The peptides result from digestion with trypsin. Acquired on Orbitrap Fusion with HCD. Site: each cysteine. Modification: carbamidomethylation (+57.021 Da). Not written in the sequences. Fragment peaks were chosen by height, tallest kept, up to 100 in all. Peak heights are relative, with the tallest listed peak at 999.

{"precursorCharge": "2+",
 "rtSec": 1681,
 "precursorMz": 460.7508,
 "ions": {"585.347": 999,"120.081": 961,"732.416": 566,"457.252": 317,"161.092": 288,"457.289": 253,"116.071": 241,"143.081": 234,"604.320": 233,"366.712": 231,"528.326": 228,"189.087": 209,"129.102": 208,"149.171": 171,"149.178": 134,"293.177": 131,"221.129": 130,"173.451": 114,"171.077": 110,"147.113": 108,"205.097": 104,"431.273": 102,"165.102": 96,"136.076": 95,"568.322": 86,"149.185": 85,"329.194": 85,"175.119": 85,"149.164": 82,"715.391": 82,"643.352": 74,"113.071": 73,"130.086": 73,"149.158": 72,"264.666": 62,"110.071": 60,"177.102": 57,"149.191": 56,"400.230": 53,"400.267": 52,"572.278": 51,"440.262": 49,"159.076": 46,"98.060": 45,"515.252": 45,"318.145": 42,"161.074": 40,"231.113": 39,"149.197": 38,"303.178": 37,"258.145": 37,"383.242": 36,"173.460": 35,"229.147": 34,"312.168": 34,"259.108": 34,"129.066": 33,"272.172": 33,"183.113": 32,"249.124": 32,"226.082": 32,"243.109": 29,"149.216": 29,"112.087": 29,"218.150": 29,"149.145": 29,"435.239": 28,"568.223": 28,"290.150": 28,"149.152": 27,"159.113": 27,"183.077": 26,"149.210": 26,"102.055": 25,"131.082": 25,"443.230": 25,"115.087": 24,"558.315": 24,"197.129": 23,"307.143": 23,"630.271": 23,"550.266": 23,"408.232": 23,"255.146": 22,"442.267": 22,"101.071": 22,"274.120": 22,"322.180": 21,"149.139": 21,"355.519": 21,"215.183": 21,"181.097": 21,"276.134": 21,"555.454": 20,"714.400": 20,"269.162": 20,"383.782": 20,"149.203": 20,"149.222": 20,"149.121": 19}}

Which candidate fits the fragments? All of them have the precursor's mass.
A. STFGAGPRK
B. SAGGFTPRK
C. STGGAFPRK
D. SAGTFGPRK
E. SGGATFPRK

Answer: A

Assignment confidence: firm
Fragment matches: 101.071 internal-GA-CO; 112.087 imm R-NH3; 120.081 imm F; 129.066 internal-GA; 129.102 y1-H2O; 130.086 y1-NH3; 147.113 y1; 161.092 a2; 171.077 b2-H2O; 177.102 internal-FG-CO; 189.087 b2; 205.097 internal-FG; 221.129 internal-TF-CO; 229.147 y4++; 231.113 internal-TF-H2O; 249.124 internal-TF; 264.666 y5++; 276.134 internal-FGA; 293.177 y6++; 318.145 b3-H2O; 366.712 y7++; 383.242 y3-NH3; 400.267 y3; 408.232 y8-H2O++; 440.262 y4-NH3; 457.289 y4; 528.326 y5; 568.322 y6-NH3; 585.347 y6; 715.391 y7-NH3; 732.416 y7